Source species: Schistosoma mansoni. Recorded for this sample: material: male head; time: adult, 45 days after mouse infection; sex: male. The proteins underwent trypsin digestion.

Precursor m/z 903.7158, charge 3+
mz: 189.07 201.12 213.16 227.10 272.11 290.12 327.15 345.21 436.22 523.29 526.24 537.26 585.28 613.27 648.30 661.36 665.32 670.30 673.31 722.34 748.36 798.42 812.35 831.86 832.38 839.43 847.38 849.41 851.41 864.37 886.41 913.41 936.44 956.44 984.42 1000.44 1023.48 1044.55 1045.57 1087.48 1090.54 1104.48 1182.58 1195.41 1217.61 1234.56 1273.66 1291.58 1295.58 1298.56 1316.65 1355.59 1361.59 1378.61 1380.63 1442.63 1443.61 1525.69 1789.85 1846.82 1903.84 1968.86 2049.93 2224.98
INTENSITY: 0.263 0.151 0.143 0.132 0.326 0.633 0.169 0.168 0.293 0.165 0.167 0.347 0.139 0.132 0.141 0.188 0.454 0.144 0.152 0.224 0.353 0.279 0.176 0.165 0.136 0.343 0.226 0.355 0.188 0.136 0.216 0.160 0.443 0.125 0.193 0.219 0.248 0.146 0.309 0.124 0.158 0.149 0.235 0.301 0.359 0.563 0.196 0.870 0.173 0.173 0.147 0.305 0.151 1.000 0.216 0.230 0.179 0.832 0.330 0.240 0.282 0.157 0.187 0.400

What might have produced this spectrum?
MGTMSSFGPSHFSGPNSSTM(ox)QTSSSR
Confidence: 0.99

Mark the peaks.
y13-CH4SO at 1291.58 | y15-CH4SO at 1525.69 | b3 at 290.12 | y12-CH4SO at 1234.56 | y6 at 665.32 | y9-CH4SO at 936.44 | y22-CH4SO at 2224.98 | y8-CH4SO at 849.41 | y7-CH4SO at 748.36 | y5 at 537.26 | b3-H2O at 272.11 | y13 at 1355.59 | y4 at 436.22 | b2 at 189.07 | y10-CH4SO at 1023.48 | y14 at 1442.63 | y9 at 1000.44 | y19 2+ at 984.42 | y7 at 812.35 | y12 at 1298.56 | y8 at 913.41 | y6-NH3 at 648.30 | PSHFSG internal at 613.27 | y10 at 1087.48

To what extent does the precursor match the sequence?
Using the theoretical m/z of 903.7161, one obtains an error of -0.3 ppm.

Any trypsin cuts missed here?
No site was missed.

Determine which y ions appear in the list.
y4, y5, y6, y7, y8, y9, y10, y12, y13, y14 and y19.

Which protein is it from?
Putative heat shock protein (G4V8X9), residues 139 to 164.